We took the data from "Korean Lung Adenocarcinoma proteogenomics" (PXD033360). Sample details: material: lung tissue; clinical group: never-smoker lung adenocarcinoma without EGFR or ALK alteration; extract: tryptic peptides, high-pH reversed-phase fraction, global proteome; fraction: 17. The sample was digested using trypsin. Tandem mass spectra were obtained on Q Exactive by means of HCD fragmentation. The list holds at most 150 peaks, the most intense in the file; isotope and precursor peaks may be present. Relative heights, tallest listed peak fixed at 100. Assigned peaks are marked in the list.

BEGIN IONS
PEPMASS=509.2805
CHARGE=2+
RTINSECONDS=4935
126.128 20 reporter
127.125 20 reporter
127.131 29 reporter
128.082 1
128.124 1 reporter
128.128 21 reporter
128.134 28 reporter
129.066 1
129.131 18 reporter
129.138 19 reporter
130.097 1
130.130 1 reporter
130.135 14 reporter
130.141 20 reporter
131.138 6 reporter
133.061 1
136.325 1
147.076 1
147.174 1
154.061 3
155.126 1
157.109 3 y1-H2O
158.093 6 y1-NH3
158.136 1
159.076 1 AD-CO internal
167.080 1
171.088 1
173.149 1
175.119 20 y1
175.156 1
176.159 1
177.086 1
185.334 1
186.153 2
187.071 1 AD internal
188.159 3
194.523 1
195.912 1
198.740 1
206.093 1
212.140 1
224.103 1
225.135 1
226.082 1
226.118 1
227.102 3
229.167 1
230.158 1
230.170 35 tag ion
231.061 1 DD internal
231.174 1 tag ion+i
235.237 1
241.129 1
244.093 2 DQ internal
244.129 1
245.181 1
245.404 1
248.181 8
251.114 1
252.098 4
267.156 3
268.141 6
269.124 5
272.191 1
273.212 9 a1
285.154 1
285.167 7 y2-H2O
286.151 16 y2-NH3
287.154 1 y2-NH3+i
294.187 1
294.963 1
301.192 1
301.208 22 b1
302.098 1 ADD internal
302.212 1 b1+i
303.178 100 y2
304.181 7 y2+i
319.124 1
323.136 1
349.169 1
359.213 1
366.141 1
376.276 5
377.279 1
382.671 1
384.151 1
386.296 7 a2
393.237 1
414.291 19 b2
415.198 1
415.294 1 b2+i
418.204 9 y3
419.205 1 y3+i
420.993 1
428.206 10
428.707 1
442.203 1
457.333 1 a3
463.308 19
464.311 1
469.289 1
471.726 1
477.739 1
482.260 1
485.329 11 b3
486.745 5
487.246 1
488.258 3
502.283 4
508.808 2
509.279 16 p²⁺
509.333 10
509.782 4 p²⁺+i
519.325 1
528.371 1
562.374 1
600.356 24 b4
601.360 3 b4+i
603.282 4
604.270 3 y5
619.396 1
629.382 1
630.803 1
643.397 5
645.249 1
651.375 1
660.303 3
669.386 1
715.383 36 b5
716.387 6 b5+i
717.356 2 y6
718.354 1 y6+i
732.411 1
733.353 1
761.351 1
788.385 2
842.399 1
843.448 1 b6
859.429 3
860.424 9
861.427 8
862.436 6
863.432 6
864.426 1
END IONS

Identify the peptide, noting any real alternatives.
[+229.1629]-AIADDQR
How sure: very high, 99%
Not ruled out: none